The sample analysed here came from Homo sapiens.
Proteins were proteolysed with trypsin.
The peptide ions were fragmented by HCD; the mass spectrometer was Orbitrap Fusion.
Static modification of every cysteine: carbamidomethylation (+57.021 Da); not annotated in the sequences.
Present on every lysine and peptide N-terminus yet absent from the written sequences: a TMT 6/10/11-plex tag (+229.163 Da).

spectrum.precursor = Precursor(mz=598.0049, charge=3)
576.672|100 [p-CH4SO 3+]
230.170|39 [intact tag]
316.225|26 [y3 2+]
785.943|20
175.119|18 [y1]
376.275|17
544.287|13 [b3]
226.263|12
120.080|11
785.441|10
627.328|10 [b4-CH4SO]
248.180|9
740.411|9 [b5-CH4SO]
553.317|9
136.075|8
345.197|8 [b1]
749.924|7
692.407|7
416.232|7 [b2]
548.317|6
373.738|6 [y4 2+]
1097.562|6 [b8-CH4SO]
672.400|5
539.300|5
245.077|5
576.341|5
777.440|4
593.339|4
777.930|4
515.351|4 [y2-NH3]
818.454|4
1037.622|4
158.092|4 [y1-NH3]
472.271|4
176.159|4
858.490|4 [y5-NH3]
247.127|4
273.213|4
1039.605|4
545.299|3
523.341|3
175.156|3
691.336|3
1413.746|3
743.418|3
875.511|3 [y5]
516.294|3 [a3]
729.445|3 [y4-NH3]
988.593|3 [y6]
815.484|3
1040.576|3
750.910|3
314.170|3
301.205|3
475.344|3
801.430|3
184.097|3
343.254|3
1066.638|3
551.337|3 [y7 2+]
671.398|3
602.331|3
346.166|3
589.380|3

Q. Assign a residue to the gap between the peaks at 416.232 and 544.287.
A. Peak-to-peak difference 128.055; matches glutamine (Q), residue mass 128.059.

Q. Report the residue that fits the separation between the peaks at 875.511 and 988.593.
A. Here the gap is 113.082, a match for leucine or isoleucine (L/I) with its residue mass of 113.084.

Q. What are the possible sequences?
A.
* DAQM(ox)LIEDVKR (99%)

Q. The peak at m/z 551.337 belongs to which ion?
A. The peak at m/z 551.337 is y7 2+: the last 7 residues (LIEDVKR), charge 2+.